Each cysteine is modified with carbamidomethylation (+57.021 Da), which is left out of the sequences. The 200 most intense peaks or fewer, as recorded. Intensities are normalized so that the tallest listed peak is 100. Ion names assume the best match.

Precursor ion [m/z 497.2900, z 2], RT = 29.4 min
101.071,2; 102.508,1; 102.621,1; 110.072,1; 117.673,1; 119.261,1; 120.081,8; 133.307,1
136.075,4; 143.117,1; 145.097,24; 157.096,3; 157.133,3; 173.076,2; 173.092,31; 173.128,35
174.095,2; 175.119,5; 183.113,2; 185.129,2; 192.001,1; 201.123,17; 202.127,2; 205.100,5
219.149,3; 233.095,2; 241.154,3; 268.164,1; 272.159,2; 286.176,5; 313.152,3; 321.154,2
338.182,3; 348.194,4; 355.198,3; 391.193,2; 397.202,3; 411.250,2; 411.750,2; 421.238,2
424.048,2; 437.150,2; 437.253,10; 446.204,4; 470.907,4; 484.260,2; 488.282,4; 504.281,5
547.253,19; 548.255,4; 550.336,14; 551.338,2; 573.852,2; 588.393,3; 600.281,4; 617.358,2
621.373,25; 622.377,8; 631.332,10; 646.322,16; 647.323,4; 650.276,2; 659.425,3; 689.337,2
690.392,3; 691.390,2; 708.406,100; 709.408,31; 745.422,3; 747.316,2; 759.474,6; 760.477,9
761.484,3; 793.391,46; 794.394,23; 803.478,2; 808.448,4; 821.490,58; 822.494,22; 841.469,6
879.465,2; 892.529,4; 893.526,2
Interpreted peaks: Y immonium at 136.075, a2 at 145.097, internal AI-CO at 157.133, b2 at 173.092, b2 iso1 at 174.095, y1 at 175.119, internal AI at 185.129, b3-H2O at 268.164, internal AIS at 272.159, b3 at 286.176, y2-NH3 at 321.154, y2 at 338.182, b4-H2O at 355.198, y7^2 at 411.250, y7^2 iso1 at 411.750, y3 at 437.253, parent-H2O^2 at 488.282, y4 at 550.336, y4 iso1 at 551.338, y5 at 621.373, y5 iso1 at 622.377, y6-H2O at 690.392, y6-H2O iso1 at 691.390, y6 at 708.406, y6 iso1 at 709.408, y7-H2O at 803.478, y7 at 821.490, y7 iso1 at 822.494, y8 at 892.529, y8 iso1 at 893.526
Likeliest peptide: TAISALVYR (99%)
Formula: C45H76N12O13
Calculated monoisotopic mass: 992.5655 Da
Error: -0.0 ppm
Cleavages seen: 8 of 8
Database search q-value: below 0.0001
Source protein: phosphoribosylaminoimidazolesuccinocarboxamide synthase (purC1, A0A0D8FWD6)
Species: Ferrimicrobium acidiphilum
Measured neutral mass: 992.565 Da
Stretches of unproven order: none
Further peaks fit a co-eluting peptide: LSYGDNPIFATHR, 3+, precursor 497.58. Ions: b2 at 201.123, y4 at 484.260, y5 at 631.332, b6 at 650.276, y7 at 841.469

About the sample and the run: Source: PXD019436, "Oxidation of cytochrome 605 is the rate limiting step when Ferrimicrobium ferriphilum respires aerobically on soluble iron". The sample derives from Ferrimicrobium acidiphilum DSM 19497. Recorded for this sample: strain: DSM 19497; material: cells. Enzymatic digestion was performed using trypsin. The spectra come from Orbitrap Fusion, and fragmentation was by HCD.